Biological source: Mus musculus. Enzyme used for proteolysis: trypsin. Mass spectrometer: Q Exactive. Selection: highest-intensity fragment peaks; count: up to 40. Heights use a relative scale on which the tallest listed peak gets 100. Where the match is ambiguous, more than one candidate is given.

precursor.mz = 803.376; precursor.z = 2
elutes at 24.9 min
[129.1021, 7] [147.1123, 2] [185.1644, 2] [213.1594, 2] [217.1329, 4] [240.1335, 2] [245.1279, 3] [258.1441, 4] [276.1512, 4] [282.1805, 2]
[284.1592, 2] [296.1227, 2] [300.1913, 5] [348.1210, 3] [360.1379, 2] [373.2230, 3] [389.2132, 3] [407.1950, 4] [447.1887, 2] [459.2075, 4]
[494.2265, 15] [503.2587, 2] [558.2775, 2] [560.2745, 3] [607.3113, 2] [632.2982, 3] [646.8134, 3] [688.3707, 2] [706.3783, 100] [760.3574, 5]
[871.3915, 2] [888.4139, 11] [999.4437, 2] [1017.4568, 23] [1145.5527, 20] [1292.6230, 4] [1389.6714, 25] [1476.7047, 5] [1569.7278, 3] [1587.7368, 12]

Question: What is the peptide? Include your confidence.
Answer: ESPFKEQQEEQAR
Confidence: confident

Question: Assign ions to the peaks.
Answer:
b3-H2O	296.1227
internal PFK	373.2230
y4	503.2587
y5	632.2982
y10 2+	646.8134
y6	760.3574
y7-NH3	871.3915
y7	888.4139
y8-H2O	999.4437
y8	1017.4568
y9	1145.5527
y10	1292.6230
y11	1389.6714
y12	1476.7047

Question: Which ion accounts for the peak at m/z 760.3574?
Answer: m/z: 760.3574 | Ion: y6 | Description: the last 6 residues (QEEQAR), charge 1+

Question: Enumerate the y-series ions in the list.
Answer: y4, y5, y6, y7, y8, y9, y10, y11 and y12.

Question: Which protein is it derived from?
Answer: Laminin subunit beta-1 (Lamb1, P02469), residues 1364 to 1376.